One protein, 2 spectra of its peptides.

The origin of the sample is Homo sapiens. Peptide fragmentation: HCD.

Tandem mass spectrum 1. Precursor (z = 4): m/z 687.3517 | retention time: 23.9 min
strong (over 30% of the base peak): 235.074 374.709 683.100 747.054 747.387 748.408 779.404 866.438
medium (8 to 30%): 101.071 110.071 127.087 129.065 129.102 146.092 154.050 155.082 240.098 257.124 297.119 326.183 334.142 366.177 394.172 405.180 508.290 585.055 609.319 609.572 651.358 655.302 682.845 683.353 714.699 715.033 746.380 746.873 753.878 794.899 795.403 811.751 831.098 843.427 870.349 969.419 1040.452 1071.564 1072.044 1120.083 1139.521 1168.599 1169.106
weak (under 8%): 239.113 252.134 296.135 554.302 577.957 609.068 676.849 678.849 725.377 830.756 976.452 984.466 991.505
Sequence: QQGPPPPQGKPQGPPQQGGHPPPPQGR
Probability: 99%
Peak assignments:
mz,ion
101.071,a1
110.071,immonium H
127.087,internal GP-CO
155.082,internal GP
239.113,b2-H2O
240.098,b2-NH3
252.134,internal GPP
257.124,b2
296.135,b3-H2O
297.119,b3-NH3
326.183,y6^2+
374.709,y7^2+
394.172,b4-NH3
508.290,internal PPQGK
554.302,y5
577.957,y17^3+
609.068,y24^4+
651.358,y6
676.849,y13^2+
682.845,p-H2O^4+
683.100,p-NH3^4+
683.353,p-NH3^4+ 13C
714.699,y21^3+
715.033,y21^3+ 13C
725.377,y14^2+
746.380,b15^2+
747.054,y22^3+
747.387,y22^3+ 13C
748.408,y7
753.878,y15^2+
779.404,y23^3+
811.751,y24^3+
830.756,y25^3+
866.438,y17^2+
1071.564,y21^2+
1120.083,y22^2+
1168.599,y23^2+
1169.106,y23^2+ 13C

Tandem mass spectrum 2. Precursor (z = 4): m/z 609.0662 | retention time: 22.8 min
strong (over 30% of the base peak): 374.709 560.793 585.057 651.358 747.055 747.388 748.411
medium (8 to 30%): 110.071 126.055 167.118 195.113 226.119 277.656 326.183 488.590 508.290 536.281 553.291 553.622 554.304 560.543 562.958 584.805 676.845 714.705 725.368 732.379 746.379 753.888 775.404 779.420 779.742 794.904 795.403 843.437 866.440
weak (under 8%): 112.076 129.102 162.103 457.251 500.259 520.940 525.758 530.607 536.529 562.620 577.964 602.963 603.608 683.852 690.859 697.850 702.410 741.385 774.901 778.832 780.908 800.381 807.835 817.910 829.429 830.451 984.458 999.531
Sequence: PPPPQGKPQGPPQQGGHPPPPQGR
Probability: 99%
Peak assignments:
mz,ion
110.071,immonium H
167.118,a2
195.113,b2
226.119,internal PQ
277.656,y5^2+
326.183,y6^2+
374.709,y7^2+
457.251,y4
500.259,y10^2+
508.290,internal PPQGK
536.281,y21^4+
536.529,y21^4+ 13C
554.304,y5
560.543,y22^4+
560.793,y22^4+ 13C
562.620,b17^3+
562.958,b17^3+ 13C
577.964,y17^3+
584.805,y23^4+
585.057,y23^4+ 13C
651.358,y6
676.845,y13^2+
714.705,y21^3+
725.368,y14^2+
747.055,y22^3+
747.388,y22^3+ 13C
748.411,y7
753.888,y15^2+
774.901,b16^2+
775.404,b16^2+ 13C
817.910,y16^2+
843.437,b17^2+
866.440,y17^2+

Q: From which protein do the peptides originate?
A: Salivary acidic proline-rich phosphoprotein 1/2 (PRH1, P02810).

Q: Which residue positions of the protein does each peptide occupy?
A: QQGPPPPQGKPQGPPQQGGHPPPPQGR (81-107), PPPPQGKPQGPPQQGGHPPPPQGR (84-107).

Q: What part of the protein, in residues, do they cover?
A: 27 of 166 residues, which is 16%.